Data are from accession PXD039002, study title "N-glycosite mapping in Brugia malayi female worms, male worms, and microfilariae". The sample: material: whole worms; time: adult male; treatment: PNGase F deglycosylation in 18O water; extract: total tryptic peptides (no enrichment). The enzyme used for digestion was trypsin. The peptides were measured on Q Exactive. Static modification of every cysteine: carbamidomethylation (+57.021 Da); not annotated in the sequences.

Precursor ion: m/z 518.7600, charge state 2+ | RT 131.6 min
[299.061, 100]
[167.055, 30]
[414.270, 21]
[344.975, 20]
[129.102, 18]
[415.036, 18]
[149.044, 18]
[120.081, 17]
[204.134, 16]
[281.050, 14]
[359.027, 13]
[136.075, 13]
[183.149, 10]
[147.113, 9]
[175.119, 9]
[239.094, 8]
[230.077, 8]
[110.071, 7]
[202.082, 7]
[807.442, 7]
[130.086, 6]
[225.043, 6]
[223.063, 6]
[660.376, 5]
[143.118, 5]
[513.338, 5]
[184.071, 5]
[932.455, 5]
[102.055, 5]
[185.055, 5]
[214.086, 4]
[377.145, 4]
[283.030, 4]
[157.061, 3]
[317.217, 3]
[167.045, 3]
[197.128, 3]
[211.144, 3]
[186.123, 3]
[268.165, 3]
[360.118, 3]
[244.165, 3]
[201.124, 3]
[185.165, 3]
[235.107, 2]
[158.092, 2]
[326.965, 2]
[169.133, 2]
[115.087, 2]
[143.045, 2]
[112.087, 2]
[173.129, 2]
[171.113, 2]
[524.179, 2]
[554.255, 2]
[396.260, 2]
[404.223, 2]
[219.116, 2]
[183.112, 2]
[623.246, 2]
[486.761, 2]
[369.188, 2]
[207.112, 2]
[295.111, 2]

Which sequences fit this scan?
NDFM(ox)VPIGK
P(correct): 99%
Alternatives: n/a

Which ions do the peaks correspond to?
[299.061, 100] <n/a>
[167.055, 30] <n/a>
[414.270, 21] <y4+>
[344.975, 20] <n/a>
[129.102, 18] <y1-H2O+>
[415.036, 18] <n/a>
[149.044, 18] <n/a>
[120.081, 17] <Imm-F>
[204.134, 16] <y2+>
[281.050, 14] <n/a>
[359.027, 13] <n/a>
[136.075, 13] <n/a>
[183.149, 10] <n/a>
[147.113, 9] <y1+>
[175.119, 9] <n/a>
[239.094, 8] <n/a>
[230.077, 8] <b2+>
[110.071, 7] <n/a>
[202.082, 7] <a2+>
[807.442, 7] <y7+>
[130.086, 6] <y1-NH3+>
[225.043, 6] <n/a>
[223.063, 6] <n/a>
[660.376, 5] <y6+>
[143.118, 5] <n/a>
[513.338, 5] <y5+>
[184.071, 5] <n/a>
[932.455, 5] <n/a>
[102.055, 5] <n/a>
[185.055, 5] <n/a>
[214.086, 4] <n/a>
[377.145, 4] <b3+>
[283.030, 4] <n/a>
[157.061, 3] <n/a>
[317.217, 3] <y3+>
[167.045, 3] <n/a>
[197.128, 3] <n/a>
[211.144, 3] <n/a>
[186.123, 3] <y2-H2O+>
[268.165, 3] <internal-PIG>
[360.118, 3] <b3-NH3+>
[244.165, 3] <n/a>
[201.124, 3] <n/a>
[185.165, 3] <n/a>
[235.107, 2] <n/a>
[158.092, 2] <n/a>
[326.965, 2] <n/a>
[169.133, 2] <n/a>
[115.087, 2] <n/a>
[143.045, 2] <n/a>
[112.087, 2] <n/a>
[173.129, 2] <n/a>
[171.113, 2] <n/a>
[524.179, 2] <b4+>
[554.255, 2] <n/a>
[396.260, 2] <y4-H2O+>
[404.223, 2] <y7++>
[219.116, 2] <n/a>
[183.112, 2] <n/a>
[623.246, 2] <b5+>
[486.761, 2] <precursor-CH4SO++>
[369.188, 2] <n/a>
[207.112, 2] <n/a>
[295.111, 2] <n/a>